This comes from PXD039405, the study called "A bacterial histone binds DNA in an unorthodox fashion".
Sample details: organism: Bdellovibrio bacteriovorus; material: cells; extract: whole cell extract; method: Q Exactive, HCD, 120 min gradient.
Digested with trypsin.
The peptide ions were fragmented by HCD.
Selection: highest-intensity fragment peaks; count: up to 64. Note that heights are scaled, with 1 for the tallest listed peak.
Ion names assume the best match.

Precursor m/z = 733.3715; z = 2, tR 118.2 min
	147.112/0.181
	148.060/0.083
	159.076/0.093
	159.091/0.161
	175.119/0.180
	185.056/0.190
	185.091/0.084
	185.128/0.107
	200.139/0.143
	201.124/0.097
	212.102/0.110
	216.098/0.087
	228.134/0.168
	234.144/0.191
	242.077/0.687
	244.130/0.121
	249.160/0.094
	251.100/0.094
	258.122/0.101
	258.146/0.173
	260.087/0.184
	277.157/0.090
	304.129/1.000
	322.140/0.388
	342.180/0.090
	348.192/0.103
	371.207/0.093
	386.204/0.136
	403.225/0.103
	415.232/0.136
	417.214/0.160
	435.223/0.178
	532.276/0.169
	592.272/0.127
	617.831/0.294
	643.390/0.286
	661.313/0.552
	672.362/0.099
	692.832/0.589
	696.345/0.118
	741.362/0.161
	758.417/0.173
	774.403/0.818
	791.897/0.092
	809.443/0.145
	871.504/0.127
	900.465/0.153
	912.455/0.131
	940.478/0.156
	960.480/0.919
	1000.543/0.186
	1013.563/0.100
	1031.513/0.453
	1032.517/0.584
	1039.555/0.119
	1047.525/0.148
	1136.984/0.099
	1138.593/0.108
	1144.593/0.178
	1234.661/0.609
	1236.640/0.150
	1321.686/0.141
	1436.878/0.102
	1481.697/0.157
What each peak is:
y1 +K: 147.112
y3 +QQ: 403.225
y4 +E: 532.276
y5 +E: 661.313
y6 +I: 774.403
y7 +W: 960.480
y8 +A: 1031.513
y9 +L: 1144.593
b2 +AS: 159.076
b3 +Y: 322.140
b4 +L: 435.223
y2-NH3: 258.146
y3-NH3: 386.204
b3-H2O: 304.129
b4-H2O: 417.214
internal LA: 185.128
internal SY: 251.100
internal AW: 258.122
internal YLA: 348.192
internal LAW: 371.207
imm(W): 159.091
y8 iso1: 1032.517
Match: ASYLAWIEEQQK - 0.99
Modifications: none
Molecular formula: C67H100N16O21
Theoretical neutral mass: 1464.7249 Da
Bonds covered: 9 of 11
Protein: HTH cro/C1-type domain-containing protein (B9G79_10245, A0A1Z3N8X2)
Residues: 205-216
Organism: Bdellovibrio bacteriovorus
Precursor neutral mass: 1464.728 Da
Order not fixed by the main ion series: A1-S2